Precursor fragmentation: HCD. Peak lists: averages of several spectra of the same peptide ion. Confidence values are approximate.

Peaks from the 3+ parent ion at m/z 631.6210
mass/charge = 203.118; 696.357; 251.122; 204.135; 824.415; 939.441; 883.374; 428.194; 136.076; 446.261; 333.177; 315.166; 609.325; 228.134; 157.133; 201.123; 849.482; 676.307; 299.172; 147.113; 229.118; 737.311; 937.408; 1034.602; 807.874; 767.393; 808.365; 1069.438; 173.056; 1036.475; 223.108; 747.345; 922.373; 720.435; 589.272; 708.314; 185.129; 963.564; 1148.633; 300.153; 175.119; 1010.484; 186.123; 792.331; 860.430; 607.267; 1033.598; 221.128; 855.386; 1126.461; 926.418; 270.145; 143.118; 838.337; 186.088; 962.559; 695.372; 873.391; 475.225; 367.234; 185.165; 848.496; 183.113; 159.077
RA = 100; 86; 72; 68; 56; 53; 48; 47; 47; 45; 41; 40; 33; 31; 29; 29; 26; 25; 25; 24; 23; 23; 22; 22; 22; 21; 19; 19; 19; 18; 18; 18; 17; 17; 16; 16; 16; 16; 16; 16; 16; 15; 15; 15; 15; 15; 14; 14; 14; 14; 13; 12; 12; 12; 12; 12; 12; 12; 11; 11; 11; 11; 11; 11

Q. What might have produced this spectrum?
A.
- FMGRDEFADGASYLQ[Deamidated]GK	0.99

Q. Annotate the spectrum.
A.
136.076: imm Y
147.113: y(1)+
159.077: internal AS
173.056: internal DG
186.123: y(2)-H2O+
204.135: y(2)+
251.122: a(2)+
300.153: internal LQ[Deamidated]G
315.166: y(3)-H2O+
333.177: y(3)+
446.261: y(4)+
607.267: b(5)+
609.325: y(5)+
696.357: y(6)+
767.393: y(7)+
807.874: y(15)++
808.365: y(15)++ isotope
824.415: y(8)+
855.386: a(7)+
873.391: y(16)++
883.374: b(7)+
939.441: y(9)+
1010.484: y(10)+
1069.438: b(9)+
1126.461: b(10)+

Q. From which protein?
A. Ketol-acid reductoisomerase (NADP(+)) (ilvC, P05793), residues 22 to 38.